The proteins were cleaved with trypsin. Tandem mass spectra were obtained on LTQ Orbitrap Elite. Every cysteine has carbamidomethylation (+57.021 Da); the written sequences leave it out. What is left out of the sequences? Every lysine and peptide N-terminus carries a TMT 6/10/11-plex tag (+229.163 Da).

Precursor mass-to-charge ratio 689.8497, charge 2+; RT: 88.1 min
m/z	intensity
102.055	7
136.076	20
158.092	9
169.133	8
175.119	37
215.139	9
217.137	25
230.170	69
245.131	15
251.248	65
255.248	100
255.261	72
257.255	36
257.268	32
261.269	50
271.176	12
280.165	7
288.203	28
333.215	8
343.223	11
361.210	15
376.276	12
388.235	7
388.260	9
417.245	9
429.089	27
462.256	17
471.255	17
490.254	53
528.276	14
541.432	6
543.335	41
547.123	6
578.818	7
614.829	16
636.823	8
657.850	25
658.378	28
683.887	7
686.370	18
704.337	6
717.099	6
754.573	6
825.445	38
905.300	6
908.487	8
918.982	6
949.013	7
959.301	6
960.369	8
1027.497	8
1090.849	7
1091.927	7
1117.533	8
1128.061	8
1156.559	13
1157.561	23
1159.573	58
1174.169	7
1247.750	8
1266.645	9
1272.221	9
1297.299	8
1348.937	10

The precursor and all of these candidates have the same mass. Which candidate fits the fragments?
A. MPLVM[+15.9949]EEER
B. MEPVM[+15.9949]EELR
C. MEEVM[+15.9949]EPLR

Pick B, MEPVM[+15.9949]EELR. How many b and y ions match? 2 for A, 6 for B and 4 for C.

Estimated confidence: 99%
Annotation:
230.170,intact tag
490.254,b2
825.445,y7-CH4SO
175.119,y1
658.378,a4
288.203,y2
657.850,parent-CH4SO^2
686.370,b4
462.256,a2
361.210,b1
528.276,y4-H2O
271.176,y2-NH3
417.245,y3
158.092,y1-NH3
333.215,a1
1027.497,b7-CH4SO
102.055,E immonium